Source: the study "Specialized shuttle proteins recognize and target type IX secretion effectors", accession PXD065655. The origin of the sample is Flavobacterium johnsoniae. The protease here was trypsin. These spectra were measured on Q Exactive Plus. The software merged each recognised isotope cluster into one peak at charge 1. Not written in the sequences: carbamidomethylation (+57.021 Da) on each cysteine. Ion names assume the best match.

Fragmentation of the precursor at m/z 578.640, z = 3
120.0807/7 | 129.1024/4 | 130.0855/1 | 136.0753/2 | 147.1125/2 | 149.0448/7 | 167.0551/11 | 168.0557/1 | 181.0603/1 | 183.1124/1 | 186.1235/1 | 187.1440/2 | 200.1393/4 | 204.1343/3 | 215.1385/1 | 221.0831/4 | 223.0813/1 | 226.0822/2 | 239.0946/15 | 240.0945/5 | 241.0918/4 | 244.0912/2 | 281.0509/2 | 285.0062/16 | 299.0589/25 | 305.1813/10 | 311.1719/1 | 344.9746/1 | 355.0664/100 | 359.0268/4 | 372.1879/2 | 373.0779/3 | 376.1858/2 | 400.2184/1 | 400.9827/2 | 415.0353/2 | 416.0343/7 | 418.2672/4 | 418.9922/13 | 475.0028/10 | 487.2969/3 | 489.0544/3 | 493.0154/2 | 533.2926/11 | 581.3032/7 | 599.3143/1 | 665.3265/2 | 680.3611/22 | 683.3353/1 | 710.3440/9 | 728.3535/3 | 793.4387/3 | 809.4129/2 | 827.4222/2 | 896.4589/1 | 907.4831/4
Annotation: 305.1813 y_3, 120.0807 immonium F, 129.1024 y_1-H2O, 418.2672 y_4, 204.1343 y_2, 147.1125 y_1, 186.1235 y_2-H2O, 130.0855 y_1-NH3
First choice: LIDDNGLSNQVFLTGK (0.90)
Share of listed intensity explained: 9%
Bonds covered: 4 of 15
Taxon: Flavobacterium johnsoniae
Observed mass: 1732.898 Da
Order not shown by the fragments: L1-F12